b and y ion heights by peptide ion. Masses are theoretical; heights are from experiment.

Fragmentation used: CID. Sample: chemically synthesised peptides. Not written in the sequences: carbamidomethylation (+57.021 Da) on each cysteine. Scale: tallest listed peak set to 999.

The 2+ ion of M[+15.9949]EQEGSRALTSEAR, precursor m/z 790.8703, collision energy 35
246.156	400	y2
524.281	799	y10(2+)
652.831	999	y12(2+)
747.400	200	y7
1335.584	599	b12

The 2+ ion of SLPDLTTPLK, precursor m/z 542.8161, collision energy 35
201.123	40	b2
357.250	10	y3
442.758	999	y8(2+)
458.297	30	y4
526.287	20	b5
559.345	10	y5
627.335	20	b6
884.509	180	y8

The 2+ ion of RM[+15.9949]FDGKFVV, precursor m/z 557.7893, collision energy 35
217.155	40	y2
246.663	80	y4(2+)
304.144	20	b2
364.223	20	y3
376.181	30	b6(2+)
449.716	340	b7(2+)
451.212	30	b3
499.250	999	b8(2+)
549.340	170	y5
566.239	140	b4
623.261	50	b5
751.356	260	b6
898.424	70	b7

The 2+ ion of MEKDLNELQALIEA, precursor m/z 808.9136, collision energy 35
261.090	17	b2
332.182	183	y3
389.185	50	b3
445.266	100	y4
504.212	67	b4
516.303	166	y5
551.266	33	b9(2+)
586.784	183	b10(2+)
617.296	233	b5
643.326	999	b11(2+)
644.361	383	y6
678.872	117	y12(2+)
699.869	766	b12(2+)
731.339	266	b6
743.393	117	y13(2+)
757.445	250	y7
764.390	666	b13(2+)
860.382	416	b7
886.488	133	y8
973.466	583	b8
1000.531	150	y9
1101.525	599	b9
1113.615	50	y10
1172.562	416	b10
1228.642	33	y11
1285.646	932	b11
1356.737	33	y12
1398.730	782	b12

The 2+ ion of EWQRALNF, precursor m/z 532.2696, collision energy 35
166.086	368	y1
280.129	964	y2
316.129	35	b2
336.167	35	b5(2+)
374.709	35	y6(2+)
393.213	315	y3
444.188	35	b3
449.730	999	b7(2+)
464.250	88	y4
467.748	53	y7(2+)
600.289	53	b4
620.352	175	y5
671.326	88	b5
748.410	140	y6
784.410	491	b6
898.453	263	b7
934.489	18	y7

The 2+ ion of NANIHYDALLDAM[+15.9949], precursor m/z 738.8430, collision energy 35
237.090	80	y2
300.130	20	b3
352.117	300	y3
413.214	30	b4
465.201	350	y4
506.746	10	b9(2+)
532.740	20	y9(2+)
550.273	50	b5
563.288	40	b10(2+)
578.285	140	y5
620.801	140	b11(2+)
646.303	70	y11(2+)
649.323	90	y6
656.320	240	b12(2+)
681.822	50	y12(2+)
713.337	40	b6
764.349	10	y7
828.363	80	b7
899.401	170	b8
927.413	30	y8
1012.485	649	b9
1064.472	50	y9
1125.569	999	b10
1177.556	20	y10
1240.596	320	b11
1291.599	20	y11
1311.633	340	b12

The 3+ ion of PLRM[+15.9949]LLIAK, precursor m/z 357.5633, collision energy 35
147.113	200	y1
184.126	30	b3(2+)
211.144	70	b2
218.150	80	y2
222.663	10	y4(2+)
257.644	70	b4(2+)
279.205	20	y5(2+)
314.186	220	b5(2+)
331.234	340	y3
367.245	20	b3
370.728	230	b6(2+)
427.270	250	b7(2+)
430.773	539	y7(2+)
444.318	140	y4
462.789	140	b8(2+)
487.315	999	y8(2+)
514.281	30	b4
557.402	30	y5
627.365	70	b5
740.449	90	b6